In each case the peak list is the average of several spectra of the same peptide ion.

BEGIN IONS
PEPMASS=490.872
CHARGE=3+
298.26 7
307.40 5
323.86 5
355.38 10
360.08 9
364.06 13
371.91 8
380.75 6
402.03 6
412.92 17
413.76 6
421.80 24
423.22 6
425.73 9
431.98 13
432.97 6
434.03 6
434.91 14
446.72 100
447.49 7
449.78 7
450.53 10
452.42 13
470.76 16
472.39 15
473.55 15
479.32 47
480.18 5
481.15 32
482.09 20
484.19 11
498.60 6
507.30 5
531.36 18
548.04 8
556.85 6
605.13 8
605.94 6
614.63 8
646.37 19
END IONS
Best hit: S(ph)GFHTTNDGNVNK - uncertain; SGFHT(ph)TNDGNVNK - uncertain
The peaks do not settle the modification site.
Marked peaks (top candidate):
* 360.08 = y3+
* 531.36 = y5+
* 646.37 = y6+
* 323.86 = y6++
* 380.75 = y7++
* 470.76 = b8++
* 307.40 = b6-H3PO4++
* 364.06 = b7-H3PO4++
* 421.80 = b8-H3PO4++
* 507.30 = b10-H3PO4++
* 556.85 = b11-H3PO4++

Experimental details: The analysed material came from Plasmodium falciparum. MS/MS fragmentation: CID. Fragments were measured at unit resolution, so match them within 0.5 m/z.